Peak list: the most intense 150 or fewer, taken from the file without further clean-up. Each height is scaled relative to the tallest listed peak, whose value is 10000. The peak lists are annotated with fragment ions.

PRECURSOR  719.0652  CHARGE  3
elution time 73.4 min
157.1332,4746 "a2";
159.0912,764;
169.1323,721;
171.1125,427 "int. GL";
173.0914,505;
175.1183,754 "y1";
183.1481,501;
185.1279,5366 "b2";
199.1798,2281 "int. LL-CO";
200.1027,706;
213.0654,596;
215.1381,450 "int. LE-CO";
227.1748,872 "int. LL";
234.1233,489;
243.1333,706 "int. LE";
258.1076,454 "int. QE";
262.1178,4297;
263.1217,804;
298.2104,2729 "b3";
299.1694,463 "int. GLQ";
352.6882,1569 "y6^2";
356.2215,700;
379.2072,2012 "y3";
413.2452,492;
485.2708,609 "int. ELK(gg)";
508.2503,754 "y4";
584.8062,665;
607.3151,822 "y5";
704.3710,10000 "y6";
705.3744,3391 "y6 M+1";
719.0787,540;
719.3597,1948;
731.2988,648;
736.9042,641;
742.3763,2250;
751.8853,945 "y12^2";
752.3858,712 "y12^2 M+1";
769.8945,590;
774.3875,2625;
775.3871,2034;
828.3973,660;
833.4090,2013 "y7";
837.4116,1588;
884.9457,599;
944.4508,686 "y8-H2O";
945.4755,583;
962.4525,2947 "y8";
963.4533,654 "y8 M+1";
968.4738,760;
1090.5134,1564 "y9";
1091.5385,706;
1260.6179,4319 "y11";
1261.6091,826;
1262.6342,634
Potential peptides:
#1 ALLLELK(gg)GLQEEPVEGFR, 0.99
Precursor mass error: +2.5 ppm
Protein: Ubiquitin-conjugating enzyme E2 R1 (Cdc34, Q8CFI2)
Position in protein: 12-29
Measured neutral mass: 2154.174 Da

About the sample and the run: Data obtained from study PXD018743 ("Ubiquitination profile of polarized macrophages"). The sample originates from Mus musculus. The sample: material: macrophages; treatment: interleukin-4; extract: K-ε-GG ubiquitin remnant peptide enrichment. Proteins were proteolysed with trypsin. Mass spectrometer: Q Exactive. Fragmentation method: HCD.